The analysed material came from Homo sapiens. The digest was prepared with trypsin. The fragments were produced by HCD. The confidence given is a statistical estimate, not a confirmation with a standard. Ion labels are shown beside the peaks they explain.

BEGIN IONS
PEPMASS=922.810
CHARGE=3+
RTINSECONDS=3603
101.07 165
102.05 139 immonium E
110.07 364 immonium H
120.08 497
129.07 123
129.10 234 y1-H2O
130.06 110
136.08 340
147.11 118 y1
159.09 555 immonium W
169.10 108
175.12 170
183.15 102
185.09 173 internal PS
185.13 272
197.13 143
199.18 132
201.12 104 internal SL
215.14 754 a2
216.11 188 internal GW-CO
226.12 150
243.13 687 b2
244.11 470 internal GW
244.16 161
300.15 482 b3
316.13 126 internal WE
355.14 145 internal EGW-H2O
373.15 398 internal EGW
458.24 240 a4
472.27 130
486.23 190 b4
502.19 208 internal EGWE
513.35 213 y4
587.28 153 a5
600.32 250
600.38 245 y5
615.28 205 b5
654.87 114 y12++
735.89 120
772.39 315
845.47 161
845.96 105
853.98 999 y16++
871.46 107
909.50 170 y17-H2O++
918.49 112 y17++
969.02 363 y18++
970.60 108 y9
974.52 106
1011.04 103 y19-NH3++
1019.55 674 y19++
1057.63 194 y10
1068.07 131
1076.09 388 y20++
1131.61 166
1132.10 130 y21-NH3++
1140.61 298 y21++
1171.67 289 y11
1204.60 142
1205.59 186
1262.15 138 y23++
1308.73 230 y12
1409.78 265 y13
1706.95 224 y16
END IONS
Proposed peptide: IEGWELTTEPSLTHNSSGLLSPLRK selected as M+1 (very likely, 90%)
Modifications: none; Molecular formula: C122H197N33O40; Monoisotopic mass: 2764.4396 Da; Matched intensity: 72%; Backbone bonds with an ion: 16 of 24; Stretches of unproven order: I1-E2, P10-L12, S17-L20, P22-R24